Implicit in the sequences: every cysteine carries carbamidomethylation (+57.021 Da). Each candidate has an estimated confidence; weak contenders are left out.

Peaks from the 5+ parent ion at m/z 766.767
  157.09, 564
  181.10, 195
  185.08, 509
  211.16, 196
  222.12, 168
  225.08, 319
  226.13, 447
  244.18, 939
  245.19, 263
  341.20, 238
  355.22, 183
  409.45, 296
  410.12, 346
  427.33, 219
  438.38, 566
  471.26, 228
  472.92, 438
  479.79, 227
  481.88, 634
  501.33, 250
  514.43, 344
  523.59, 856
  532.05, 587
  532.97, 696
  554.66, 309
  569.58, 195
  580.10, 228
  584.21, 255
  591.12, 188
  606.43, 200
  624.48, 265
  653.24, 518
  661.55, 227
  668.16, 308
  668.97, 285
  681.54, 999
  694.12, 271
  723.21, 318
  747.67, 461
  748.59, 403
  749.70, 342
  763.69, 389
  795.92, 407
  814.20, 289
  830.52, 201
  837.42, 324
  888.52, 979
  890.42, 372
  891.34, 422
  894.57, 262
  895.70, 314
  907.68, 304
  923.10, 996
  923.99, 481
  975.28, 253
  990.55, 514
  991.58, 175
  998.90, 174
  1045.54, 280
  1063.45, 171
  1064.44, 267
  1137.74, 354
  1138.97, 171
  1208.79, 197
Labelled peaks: y2 244.18, y4 471.26, y5 584.21, y6 681.54, y6++ 341.20, y9 990.55, y10 1137.74, y10++ 569.58, y11 1208.79, y12++ 661.55, b2 185.08, b4 427.33, b5 514.43, b8++ 438.38, b9++ 481.88, b10 1063.45, b12++ 624.48, b13++ 668.16, y2-H2O 226.13, y3-NH3 355.22, b10-H2O 1045.54, a2 157.09, y9 M+1 991.58
Suggested sequence: SPQNSHSHSTPSSSVRPNSPS[Phospho]PTALAFGDHPIVQPK at M+1
Chance of being right: 60%
Alternatives: SPQNSHSHSTPSSSVRPNS[Phospho]PSPTALAFGDHPIVQPK at M+1, 25%
Protein match: Serine/threonine-protein kinase tousled-like 1 (TLK1, Q9UKI8); Precursor neutral mass: 3828.799 Da (M+1 peak)

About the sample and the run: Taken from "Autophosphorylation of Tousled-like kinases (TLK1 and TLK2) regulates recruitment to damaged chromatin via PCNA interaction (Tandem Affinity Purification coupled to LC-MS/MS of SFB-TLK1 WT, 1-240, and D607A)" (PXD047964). The biological source of the sample is Homo sapiens. The protease here was trypsin. The peptides were measured on Orbitrap Fusion Lumos. Fragment tolerance: 0.5 m/z.